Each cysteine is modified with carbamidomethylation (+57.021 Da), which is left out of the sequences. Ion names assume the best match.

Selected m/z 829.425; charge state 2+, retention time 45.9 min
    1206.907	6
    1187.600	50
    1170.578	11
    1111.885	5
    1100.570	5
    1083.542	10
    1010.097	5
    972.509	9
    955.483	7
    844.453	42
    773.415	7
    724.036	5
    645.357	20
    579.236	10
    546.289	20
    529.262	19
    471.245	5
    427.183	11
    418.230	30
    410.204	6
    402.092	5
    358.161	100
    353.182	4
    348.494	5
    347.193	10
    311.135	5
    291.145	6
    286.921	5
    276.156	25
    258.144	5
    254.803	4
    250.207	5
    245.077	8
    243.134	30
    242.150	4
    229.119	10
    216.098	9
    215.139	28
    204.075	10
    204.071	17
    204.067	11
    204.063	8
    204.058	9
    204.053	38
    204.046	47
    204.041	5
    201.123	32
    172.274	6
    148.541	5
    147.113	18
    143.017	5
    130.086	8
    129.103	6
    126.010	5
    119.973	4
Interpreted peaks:
129.10	y1-H2O
130.09	y1-NH3
147.11	y1
201.12	internal LS
215.14	a2
216.10	internal SQ
229.12	internal DL
243.13	b2
245.08	internal ED
258.14	y2-H2O
276.16	y2
347.19	y3
358.16	b3
418.23	y4
471.25	b4
529.26	y5-NH3
546.29	y5
645.36	y6
773.42	y7
844.45	y8
955.48	y9-NH3
972.51	y9
1083.54	y10-NH3
1100.57	y10
1170.58	y11-NH3
1187.60	y11
Assignment: IEDLSQQAQVQAAEK
Reliability: 99%
Mods: none; Molecular formula: C69H116N20O27

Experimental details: The proteins underwent trypsin digestion. Recorded on Q Exactive.